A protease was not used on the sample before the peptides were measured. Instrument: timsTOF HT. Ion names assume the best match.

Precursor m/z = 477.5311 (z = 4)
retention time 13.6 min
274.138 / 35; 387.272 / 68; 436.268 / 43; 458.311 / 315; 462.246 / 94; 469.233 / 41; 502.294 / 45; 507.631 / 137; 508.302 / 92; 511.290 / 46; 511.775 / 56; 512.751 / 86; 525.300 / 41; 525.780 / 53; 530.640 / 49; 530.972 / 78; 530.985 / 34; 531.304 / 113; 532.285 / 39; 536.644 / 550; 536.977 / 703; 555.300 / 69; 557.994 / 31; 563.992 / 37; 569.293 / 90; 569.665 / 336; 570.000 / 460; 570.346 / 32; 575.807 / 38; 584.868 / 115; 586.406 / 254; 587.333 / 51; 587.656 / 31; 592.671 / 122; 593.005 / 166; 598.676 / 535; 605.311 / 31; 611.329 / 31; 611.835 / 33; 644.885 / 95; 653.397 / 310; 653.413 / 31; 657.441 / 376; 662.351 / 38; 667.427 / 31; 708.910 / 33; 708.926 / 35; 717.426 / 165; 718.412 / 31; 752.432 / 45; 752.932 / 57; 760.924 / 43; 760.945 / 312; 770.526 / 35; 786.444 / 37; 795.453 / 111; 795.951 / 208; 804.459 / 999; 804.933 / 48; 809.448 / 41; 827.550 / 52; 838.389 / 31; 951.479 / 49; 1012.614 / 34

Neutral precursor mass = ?
That works out to 1906.095 Da: (m/z − 1.00728) × 4.

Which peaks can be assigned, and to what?
387.272 y3+, 458.311 y4+, 507.631 y14+++, 536.644 y15+++, 536.977 y15+++ iso1, 569.293 b11++, 569.665 y16+++, 570.000 y16+++ iso1, 584.868 y11++, 586.406 y5+, 598.676 y17+++, 644.885 y12-NH3++, 653.397 y12++, 657.441 y6+, 708.910 y13-NH3++, 717.426 y13++, 752.432 y14-NH3++, 752.932 y14-NH3++ iso1, 760.924 b15++, 760.945 y14++, 770.526 y7+, 795.453 y15-H2O++, 795.951 y15-NH3++, 804.459 y15++, 827.550 y8+

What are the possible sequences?
LSVSSQHRGQGIAKALVR (very high)

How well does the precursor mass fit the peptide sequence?
The mass error is +4.8 ppm, as the calculated m/z is 477.5288.

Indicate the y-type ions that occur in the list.
y3, y4, y5, y6, y7, y8, y11, y12, y13, y14, y15, y16 and y17.